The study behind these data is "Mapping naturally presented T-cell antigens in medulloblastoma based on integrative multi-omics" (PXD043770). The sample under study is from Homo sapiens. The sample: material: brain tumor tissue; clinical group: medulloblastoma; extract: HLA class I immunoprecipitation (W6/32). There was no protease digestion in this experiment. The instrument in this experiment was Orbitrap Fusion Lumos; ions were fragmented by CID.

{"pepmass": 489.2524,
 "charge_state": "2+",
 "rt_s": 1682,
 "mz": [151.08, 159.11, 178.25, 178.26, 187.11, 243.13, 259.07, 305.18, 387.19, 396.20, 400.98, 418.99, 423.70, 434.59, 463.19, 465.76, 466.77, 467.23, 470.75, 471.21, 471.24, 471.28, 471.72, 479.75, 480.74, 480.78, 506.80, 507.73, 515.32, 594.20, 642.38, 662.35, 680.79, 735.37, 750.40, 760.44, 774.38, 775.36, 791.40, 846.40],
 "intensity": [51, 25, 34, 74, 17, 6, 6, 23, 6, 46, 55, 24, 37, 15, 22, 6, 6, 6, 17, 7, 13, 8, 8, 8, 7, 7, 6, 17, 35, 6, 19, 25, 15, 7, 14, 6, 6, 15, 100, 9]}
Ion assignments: y(3) 305.18 | y(5) 515.32 | y(6) 662.35 | y(7) 791.40 | y(7)++ 396.20 | b(2) 187.11 | b(4) 463.19 | b(7) 774.38 | y(7)-H2O++ 387.19 | a(2) 159.11 | parent-NH3++ 480.74
Top hit: SVEM(+15.99)PLTGK
Confidence in the match: firm
Molecular formula: C41H72N10O15S | Mass error: +0.3 ppm | Matched intensity: 38% | Bonds covered: 5 of 8 | Protein: Splicing factor Cactin (CACTIN, Q8WUQ7) | Position in protein: 622-630 | Organism: Homo sapiens | Observed mass: 976.490 Da | Order taken from the database: S1-V2, P5-L6, G8-K9